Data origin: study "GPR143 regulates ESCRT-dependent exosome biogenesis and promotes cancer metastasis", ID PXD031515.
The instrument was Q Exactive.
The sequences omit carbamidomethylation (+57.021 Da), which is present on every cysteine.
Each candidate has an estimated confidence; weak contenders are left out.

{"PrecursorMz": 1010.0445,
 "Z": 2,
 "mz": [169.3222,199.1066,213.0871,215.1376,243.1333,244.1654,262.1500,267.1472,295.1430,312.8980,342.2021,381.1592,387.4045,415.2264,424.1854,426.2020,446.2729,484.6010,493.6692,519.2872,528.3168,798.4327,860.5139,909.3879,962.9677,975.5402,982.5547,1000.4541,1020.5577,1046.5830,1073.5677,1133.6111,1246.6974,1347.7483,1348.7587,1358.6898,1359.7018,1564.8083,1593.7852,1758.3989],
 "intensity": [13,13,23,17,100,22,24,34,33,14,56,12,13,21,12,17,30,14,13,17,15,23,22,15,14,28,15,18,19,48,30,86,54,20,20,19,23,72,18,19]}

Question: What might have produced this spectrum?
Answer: LEVLGCTLSADSTLLAISR 99%

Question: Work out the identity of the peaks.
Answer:
a2: 215.1376
b2: 243.1333
y2: 262.1500
b3: 342.2021
y4: 446.2729
y8: 860.5139
y9: 975.5402
y10: 1046.5830
y11: 1133.6111
y12: 1246.6974
y13: 1347.7483
y13+i: 1348.7587
y15: 1564.8083

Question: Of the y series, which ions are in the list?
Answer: y2, y4, y8, y9, y10, y11, y12, y13 and y15.

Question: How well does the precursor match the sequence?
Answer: The error is +1.3 ppm relative to the theoretical m/z of 1010.0432.

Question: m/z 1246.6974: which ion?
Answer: That's y12 at m/z 1246.6974, in other words the last 12 residues (LSADSTLLAISR), charge 1+.

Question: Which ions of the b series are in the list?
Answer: b2 and b3.